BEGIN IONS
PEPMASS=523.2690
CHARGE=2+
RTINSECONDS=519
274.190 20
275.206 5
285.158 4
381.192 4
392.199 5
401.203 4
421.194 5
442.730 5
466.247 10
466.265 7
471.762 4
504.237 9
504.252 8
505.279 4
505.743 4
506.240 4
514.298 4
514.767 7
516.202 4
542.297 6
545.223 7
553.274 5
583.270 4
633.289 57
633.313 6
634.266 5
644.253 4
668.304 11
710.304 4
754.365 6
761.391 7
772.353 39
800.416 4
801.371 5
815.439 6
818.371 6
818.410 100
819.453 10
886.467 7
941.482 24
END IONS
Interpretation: NLGKEDDVR
Assignment confidence: 0.99
Modifications: none | Elemental formula: C42H72N14O17 | Share of listed intensity explained: 61% | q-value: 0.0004 | From protein: Small ribosomal subunit protein eS6y (RPS6B, P51430) | Species: Arabidopsis thaliana
Peak annotations: 274.190 (y2 +VR) | 504.237 (y4 +DD) | 633.289 (y5 +E) | 761.391 (y6 +K) | 381.192 (y6^2) | 818.410 (y7 +G) | 466.247 (y8^2 +L) | 285.158 (b3 +NLG) | 542.297 (b5 +KE) | 772.353 (b7 +DD) | 801.371 (y7-NH3) | 514.767 (prec-NH3^2)

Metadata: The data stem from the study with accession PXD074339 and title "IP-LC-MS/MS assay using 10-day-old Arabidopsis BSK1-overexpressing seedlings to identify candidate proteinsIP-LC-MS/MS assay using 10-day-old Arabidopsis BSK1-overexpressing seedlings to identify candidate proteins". Organism of origin: Arabidopsis thaliana. Sample conditions: material: seedlings; time: 10 days; extract: anti-GFP immunoprecipitation. Enzyme: trypsin. MS2 spectra: CID, acquired on timsTOF Pro.